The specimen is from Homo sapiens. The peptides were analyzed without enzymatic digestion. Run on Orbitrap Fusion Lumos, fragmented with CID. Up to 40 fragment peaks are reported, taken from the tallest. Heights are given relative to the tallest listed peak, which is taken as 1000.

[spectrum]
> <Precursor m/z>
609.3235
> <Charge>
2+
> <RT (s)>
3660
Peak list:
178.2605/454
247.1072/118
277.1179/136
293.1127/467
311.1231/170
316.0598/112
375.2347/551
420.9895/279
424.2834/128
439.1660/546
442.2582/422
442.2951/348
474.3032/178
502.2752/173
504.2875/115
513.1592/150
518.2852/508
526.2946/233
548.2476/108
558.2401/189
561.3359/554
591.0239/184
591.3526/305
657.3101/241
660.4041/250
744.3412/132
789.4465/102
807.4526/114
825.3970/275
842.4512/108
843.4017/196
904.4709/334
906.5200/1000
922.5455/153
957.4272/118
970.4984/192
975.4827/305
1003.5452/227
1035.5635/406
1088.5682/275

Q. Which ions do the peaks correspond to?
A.
ion	m/z
y3	375.2347
y4	474.3032
y5	561.3359
y6	660.4041
y7	789.4465
y8	904.4709
y9	1003.5452
y9(2+)	502.2752
b5	558.2401
b6	657.3101
b7	744.3412
b8	843.4017
b8-H2O	825.3970

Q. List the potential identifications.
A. DVVDEVSVSLR, probability 99%
Likely also present: VFQYRLVEY (2+, m/z 608.82): y2 311.1231, b6 807.4526, b7 906.5200, y7 970.4984, b8 1035.5635